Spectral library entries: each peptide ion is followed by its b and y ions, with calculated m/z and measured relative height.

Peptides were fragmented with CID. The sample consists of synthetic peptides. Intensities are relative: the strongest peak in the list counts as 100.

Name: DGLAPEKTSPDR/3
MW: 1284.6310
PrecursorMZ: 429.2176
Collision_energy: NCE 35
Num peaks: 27
173.056 3 b2
175.119 1 y1
194.103 3 y3²⁺
237.619 1 y4²⁺
286.140 23 b3
288.143 1 y5²⁺
290.146 1 y2
352.190 1 y6²⁺
356.187 2 b7²⁺
357.177 26 b4
387.199 30 y3
406.711 3 b8²⁺
450.227 12 b9²⁺
454.230 1 b5
465.238 100 y8²⁺
474.231 4 y4
498.753 1 b10²⁺
500.757 97 y9²⁺
556.267 1 b11²⁺
557.299 11 y10²⁺
575.278 1 y5
583.272 1 b6
585.809 2 y11²⁺
703.373 1 y6
711.367 1 b7
812.415 1 b8
899.447 1 b9

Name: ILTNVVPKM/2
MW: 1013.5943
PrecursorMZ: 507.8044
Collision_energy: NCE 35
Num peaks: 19
150.058 1 y1
227.175 27 b2
278.153 7 y2
328.223 5 b3
344.197 1 y6²⁺
375.206 100 y3
394.720 9 y7²⁺
433.279 4 b8²⁺
442.266 5 b4
451.262 3 y8²⁺
474.274 33 y4
541.334 20 b5
573.343 4 y5
640.403 64 b6
687.386 10 y6
737.456 5 b7
788.433 77 y7
865.551 6 b8
901.518 5 y8

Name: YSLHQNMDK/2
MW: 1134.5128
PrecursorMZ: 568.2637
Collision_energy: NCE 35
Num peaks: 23
251.103 17 b2
251.126 17 b4²⁺
254.115 1 y4²⁺
262.140 11 y2
315.156 1 b5²⁺
318.145 2 y5²⁺
364.187 1 b3
372.177 1 b6²⁺
386.674 33 y6²⁺
393.180 11 y3
443.216 76 y7²⁺
486.732 58 y8²⁺
495.211 7 b8²⁺
501.246 35 b4
507.223 31 y4
629.304 19 b5
635.282 62 y5
743.347 8 b6
772.341 100 y6
874.388 22 b7
885.425 30 y7
972.457 18 y8
989.415 43 b8

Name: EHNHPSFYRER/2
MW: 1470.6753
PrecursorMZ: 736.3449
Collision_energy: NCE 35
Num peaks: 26
267.109 6 b2
304.162 3 y2
381.152 5 b3
425.186 1 b7²⁺
429.217 1 y6²⁺
460.263 1 y3
477.743 1 y7²⁺
518.211 7 b4
546.273 9 y8²⁺
584.768 1 b9²⁺
603.294 9 y9²⁺
615.263 2 b5
623.326 2 y4
649.289 9 b10²⁺
671.824 100 y10²⁺
702.295 3 b6
770.394 1 y5
849.364 1 b7
857.426 2 y6
954.479 21 y7
1012.427 1 b8
1091.538 5 y8
1168.528 3 b9
1205.581 1 y9
1297.571 25 b10
1342.640 1 y10

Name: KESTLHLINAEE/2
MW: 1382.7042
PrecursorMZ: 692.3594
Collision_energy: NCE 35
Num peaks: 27
258.145 3 b2
277.103 4 y2
345.177 1 b3
348.140 3 y3
405.229 1 b7²⁺
413.209 1 y7²⁺
446.225 1 b4
462.183 12 y4
518.793 10 b9²⁺
520.275 1 y9²⁺
554.311 28 b10²⁺
559.309 10 b5
575.267 10 y5
618.833 100 b11²⁺
628.312 4 y11²⁺
688.351 1 y6
696.367 2 b6
809.452 26 b7
825.410 18 y7
922.536 46 b8
938.494 4 y8
1036.579 11 b9
1039.542 2 y9
1107.616 12 b10
1126.574 6 y10
1236.658 2 b11
1255.616 7 y11

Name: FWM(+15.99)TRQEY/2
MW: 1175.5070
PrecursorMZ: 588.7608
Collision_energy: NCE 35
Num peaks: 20
182.081 5 y1
298.145 1 y4²⁺
311.124 3 y2
334.155 36 b2
348.669 1 y5²⁺
369.673 1 b5²⁺
422.187 3 y6²⁺
433.703 7 b6²⁺
439.182 4 y3
481.190 14 b3
498.224 100 b7²⁺
515.227 20 y7²⁺
582.238 1 b4
595.283 9 y4
696.331 31 y5
738.339 17 b5
843.367 70 y6
866.398 17 b6
995.440 14 b7
1029.446 2 y7

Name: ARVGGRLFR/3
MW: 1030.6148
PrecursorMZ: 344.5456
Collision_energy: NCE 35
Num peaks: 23
161.597 1 y2²⁺
164.111 1 b3²⁺
175.119 52 y1
218.139 4 y3²⁺
221.132 2 b5²⁺
228.146 14 b2
296.190 2 y4²⁺
299.183 42 b6²⁺
322.187 27 y2
324.701 90 y5²⁺
327.214 26 b3
353.211 26 y6²⁺
355.725 10 b7²⁺
384.235 6 b4
402.746 100 y7²⁺
429.259 62 b8²⁺
435.271 29 y3
441.257 12 b5
591.373 1 y4
597.358 1 b6
648.394 1 y5
705.415 1 y6
710.442 1 b7

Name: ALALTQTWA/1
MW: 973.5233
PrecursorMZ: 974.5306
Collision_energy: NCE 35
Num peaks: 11
369.250 3 b4
377.182 1 y3
470.297 8 b5
505.241 4 y4
598.356 14 b6
606.288 8 y5
699.404 40 b7
719.372 5 y6
790.409 5 y7
885.483 100 b8
903.493 1 y8

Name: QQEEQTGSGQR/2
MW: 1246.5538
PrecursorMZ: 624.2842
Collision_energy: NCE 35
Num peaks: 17
175.119 7 y1
303.154 8 y6²⁺
303.178 8 y2
360.199 48 y3
447.231 25 y4
504.252 57 y5
560.255 18 y10²⁺
605.300 100 y6
643.268 7 b5
733.359 33 y7
744.316 5 b6
862.401 15 y8
888.369 1 b8
945.391 4 b9
991.444 6 y9
1073.449 9 b10
1119.503 6 y10

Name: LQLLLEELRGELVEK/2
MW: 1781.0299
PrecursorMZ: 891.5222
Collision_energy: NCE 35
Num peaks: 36
276.155 10 y2
355.234 40 b3
375.224 17 y3
468.318 16 b4
472.282 1 y8²⁺
488.308 32 y4
536.803 5 y9²⁺
554.840 4 b9²⁺
581.402 9 b5
583.351 6 b10²⁺
601.325 2 y10²⁺
617.350 3 y5
647.872 25 b11²⁺
674.372 34 y6
710.445 9 b6
714.409 31 y12²⁺
753.948 7 b13²⁺
770.951 72 y13²⁺
818.469 5 b14²⁺
830.473 34 y7
834.980 20 y14²⁺
839.487 13 b7
943.557 42 y8
952.571 4 b8
1072.600 50 y9
1108.672 50 b9
1165.694 8 b10
1201.642 80 y10
1294.737 78 b11
1314.726 68 y11
1407.821 51 b12
1427.810 32 y12
1506.889 100 b13
1540.895 27 y13
1635.932 48 b14
1668.953 1 y14

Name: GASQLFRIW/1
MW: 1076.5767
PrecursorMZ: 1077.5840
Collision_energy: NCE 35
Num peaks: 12
318.181 1 y2
344.156 1 b4
457.241 7 b5
474.282 3 y3
604.309 7 b6
621.351 4 y4
734.435 5 y5
760.410 100 b7
862.493 4 y6
873.494 34 b8
949.525 4 y7
1020.562 1 y8